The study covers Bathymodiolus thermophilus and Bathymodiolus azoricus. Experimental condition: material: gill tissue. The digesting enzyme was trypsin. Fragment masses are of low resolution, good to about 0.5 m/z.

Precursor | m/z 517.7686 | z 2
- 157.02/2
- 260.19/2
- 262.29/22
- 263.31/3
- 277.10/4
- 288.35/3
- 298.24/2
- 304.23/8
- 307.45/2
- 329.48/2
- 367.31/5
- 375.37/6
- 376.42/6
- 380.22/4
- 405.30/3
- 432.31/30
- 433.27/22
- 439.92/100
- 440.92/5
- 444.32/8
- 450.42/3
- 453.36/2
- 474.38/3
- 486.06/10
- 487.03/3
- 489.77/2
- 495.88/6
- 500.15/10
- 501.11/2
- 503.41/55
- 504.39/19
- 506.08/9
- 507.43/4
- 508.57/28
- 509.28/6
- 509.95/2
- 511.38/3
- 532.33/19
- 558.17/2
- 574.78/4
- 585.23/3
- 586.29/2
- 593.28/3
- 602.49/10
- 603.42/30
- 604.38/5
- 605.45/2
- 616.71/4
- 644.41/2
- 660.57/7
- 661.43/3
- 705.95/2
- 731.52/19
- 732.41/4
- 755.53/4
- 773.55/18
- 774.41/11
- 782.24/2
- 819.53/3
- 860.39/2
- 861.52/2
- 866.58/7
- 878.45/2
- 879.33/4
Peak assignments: 262.29 is y2 +SR | 375.37 is y3 +I | 432.31 is y4 +G | 503.41 is y5 +A | 602.49 is y6 +V | 731.52 is y7 +E | 439.92 is y8 2+ +M(ox) | 304.23 is b3 +GVM(ox) | 433.27 is b4 +E | 532.33 is b5 +V | 603.42 is b6 +A | 773.55 is b8 +GI | 755.53 is b8-H2O | 405.30 is a4 | 504.39 is y5 isotope | 604.38 is b6 isotope | 732.41 is y7 isotope | 774.41 is b8 isotope
Match: GVM(ox)EVAGISR (99%)
PTMs: oxidation on M3 | Chemical formula: C42H75N13O15S | Calculated monoisotopic mass: 1033.5226 Da | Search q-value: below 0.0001 | Precursor neutral mass: 1033.523 Da | Residues the ladder does not order: G1-V2, S9-R10